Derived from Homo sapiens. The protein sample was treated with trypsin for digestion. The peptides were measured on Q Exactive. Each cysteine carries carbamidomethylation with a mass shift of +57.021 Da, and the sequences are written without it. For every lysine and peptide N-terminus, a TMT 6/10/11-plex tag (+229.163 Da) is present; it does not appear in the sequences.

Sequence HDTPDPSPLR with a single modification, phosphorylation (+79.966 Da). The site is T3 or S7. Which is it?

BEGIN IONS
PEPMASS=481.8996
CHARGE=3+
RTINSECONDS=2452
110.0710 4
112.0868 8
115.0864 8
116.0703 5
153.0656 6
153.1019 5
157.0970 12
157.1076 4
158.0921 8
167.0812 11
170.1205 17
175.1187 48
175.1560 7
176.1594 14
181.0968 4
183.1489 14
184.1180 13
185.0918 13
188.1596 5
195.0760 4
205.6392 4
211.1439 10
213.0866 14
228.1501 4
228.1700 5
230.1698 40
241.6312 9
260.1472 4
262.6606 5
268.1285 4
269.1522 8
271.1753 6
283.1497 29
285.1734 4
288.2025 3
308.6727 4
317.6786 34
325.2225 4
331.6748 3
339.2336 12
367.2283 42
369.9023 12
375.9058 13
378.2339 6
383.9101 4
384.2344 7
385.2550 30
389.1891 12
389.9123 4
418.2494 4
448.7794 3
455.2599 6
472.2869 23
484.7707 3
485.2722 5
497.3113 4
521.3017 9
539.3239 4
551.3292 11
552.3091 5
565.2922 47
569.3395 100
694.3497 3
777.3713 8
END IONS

The site is T3, that is, HDT[Phospho]PDPSPLR. T3, not S7, is consistent with y5 2+ at 285.1734, y4 at 472.2869 and y5 at 569.3395.

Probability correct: 99%
Annotated peaks: 110.0710 imm(H), 112.0868 imm(R-NH3), 157.0970 int(PS-CO), 157.1076 y1-H2O, 158.0921 y1-NH3, 167.0812 int(PS-H2O), 175.1187 y1, 183.1489 int(PL-CO), 184.1180 b1 2+, 185.0918 int(PS), 211.1439 int(PL), 213.0866 int(PD), 230.1698 tag ion, 241.6312 b2 2+, 271.1753 y2-NH3, 283.1497 b3-H3PO4 2+, 285.1734 y5 2+, 288.2025 y2, 331.6748 b4-H3PO4 2+, 339.2336 a1, 367.2283 b1, 385.2550 y3, 389.1891 b5-H3PO4 2+, 455.2599 y4-NH3, 472.2869 y4, 551.3292 y5-H2O, 552.3091 y5-NH3, 565.2922 b3-H3PO4, 569.3395 y5, 777.3713 b5-H3PO4